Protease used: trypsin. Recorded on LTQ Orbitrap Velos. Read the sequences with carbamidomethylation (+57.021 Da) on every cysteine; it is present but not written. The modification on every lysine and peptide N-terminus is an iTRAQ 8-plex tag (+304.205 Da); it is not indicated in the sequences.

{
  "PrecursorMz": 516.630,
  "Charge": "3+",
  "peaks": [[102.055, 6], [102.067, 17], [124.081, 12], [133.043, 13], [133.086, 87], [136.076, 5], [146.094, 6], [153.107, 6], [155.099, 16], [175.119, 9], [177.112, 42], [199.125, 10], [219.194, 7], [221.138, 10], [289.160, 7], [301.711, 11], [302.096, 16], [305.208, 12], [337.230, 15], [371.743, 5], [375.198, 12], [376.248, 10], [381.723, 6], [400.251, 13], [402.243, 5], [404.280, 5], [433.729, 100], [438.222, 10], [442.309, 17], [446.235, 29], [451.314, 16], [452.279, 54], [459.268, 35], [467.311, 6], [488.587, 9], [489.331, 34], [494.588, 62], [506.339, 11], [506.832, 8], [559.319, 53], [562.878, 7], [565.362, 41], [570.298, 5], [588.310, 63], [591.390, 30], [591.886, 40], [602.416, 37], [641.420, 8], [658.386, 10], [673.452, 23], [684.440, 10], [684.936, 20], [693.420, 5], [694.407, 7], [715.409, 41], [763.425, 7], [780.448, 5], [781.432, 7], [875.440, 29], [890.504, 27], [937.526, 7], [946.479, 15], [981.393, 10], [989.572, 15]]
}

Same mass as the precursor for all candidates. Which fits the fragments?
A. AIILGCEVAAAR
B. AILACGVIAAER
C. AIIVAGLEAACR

Chosen: B (AILACGVIAAER).

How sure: 0.99
Peaks accounted for: 175.119: y1+; 375.198: y3+; 446.235: y4+; 559.319: y5+; 658.386: y6+; 715.409: y7+; 875.440: y8+; 438.222: y8++; 946.479: y9+; 376.248: b1+; 489.331: b2+; 602.416: b3+; 673.452: b4+; 890.504: b6+; 989.572: b7+; 102.055: Imm-E; 133.043: Imm-C(cam)